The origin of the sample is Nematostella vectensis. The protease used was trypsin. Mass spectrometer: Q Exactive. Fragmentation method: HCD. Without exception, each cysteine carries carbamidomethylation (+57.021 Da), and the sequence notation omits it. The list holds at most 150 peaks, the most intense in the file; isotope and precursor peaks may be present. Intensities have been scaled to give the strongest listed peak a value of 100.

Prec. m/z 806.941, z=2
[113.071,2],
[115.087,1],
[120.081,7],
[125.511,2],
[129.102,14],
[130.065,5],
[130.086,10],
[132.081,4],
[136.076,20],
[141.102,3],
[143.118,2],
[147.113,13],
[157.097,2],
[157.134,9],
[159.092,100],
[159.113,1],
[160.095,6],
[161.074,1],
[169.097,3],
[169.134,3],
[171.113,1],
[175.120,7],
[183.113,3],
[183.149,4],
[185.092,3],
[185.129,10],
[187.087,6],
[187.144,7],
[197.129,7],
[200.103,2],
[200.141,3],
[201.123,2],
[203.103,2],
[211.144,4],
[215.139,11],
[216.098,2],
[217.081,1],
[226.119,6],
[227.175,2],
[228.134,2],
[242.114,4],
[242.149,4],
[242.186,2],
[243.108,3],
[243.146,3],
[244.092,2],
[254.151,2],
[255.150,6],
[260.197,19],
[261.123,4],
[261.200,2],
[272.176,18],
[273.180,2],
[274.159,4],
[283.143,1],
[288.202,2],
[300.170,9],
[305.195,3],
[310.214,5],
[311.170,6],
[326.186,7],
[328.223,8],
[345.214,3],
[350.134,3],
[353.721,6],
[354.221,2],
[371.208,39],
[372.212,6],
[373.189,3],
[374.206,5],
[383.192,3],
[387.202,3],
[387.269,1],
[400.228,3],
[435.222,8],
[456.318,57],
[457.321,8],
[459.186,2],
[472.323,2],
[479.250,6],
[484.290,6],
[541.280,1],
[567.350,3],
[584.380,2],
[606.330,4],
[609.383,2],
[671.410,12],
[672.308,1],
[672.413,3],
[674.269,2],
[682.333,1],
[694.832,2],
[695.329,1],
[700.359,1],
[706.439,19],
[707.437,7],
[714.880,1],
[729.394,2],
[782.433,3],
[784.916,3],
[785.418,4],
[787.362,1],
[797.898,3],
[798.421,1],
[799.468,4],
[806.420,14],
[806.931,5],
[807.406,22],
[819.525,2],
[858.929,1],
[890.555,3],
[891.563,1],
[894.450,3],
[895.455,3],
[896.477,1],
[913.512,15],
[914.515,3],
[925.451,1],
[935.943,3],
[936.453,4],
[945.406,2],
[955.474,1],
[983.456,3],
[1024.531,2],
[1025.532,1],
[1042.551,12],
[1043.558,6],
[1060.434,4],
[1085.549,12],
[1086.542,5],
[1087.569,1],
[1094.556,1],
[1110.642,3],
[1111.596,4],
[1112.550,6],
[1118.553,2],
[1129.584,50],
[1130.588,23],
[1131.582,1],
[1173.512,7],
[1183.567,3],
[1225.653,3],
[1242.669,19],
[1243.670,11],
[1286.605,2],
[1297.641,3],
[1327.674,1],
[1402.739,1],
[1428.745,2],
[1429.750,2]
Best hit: ALWLSENQSQPVLK, probability 99%
Molecular formula: C73H117N19O22 | Matched intensity: 59% | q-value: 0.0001 | Protein match: PDZ domain-containing protein (NEMVEDRAFT_v1g10117, A7SS78) | Stretches of unproven order: A1-L2, P11-V12
Labelled peaks:
147.11	y(1)
260.20	y(2)
456.32	y(4)
584.38	y(5)
671.41	y(6)
799.47	y(7)
913.51	y(8)
1042.55	y(9)
1129.58	y(10)
1242.67	y(11)
1428.75	y(12)
714.88	y(12)++
185.13	b(2)
371.21	b(3)
484.29	b(4)
129.10	y(1)-H2O
130.09	y(1)-NH3
242.19	y(2)-H2O
567.35	y(5)-NH3
896.48	y(8)-NH3
1112.55	y(10)-NH3
1225.65	y(11)-NH3
157.13	a(2)
798.42	precursor-NH3++
169.13	internal PV-CO
183.11	internal LS-H2O
197.13	internal PV
201.12	internal LS
216.10	internal QS
217.08	internal SE
226.12	internal QP
243.11	internal NQ
244.09	internal EN
272.18	internal LW-CO
300.17	internal LW
310.21	internal PVL
387.20	internal WLS
459.19	internal SENQ
159.09	imm. W
160.10	imm. W isotope
261.20	y(2) isotope
273.18	internal LW-CO isotope
372.21	b(3) isotope
457.32	y(4) isotope
672.41	y(6) isotope
914.52	y(8) isotope
1043.56	y(9) isotope
1130.59	y(10) isotope
1131.58	y(10) 2nd isotope
1243.67	y(11) isotope
1429.75	y(12) isotope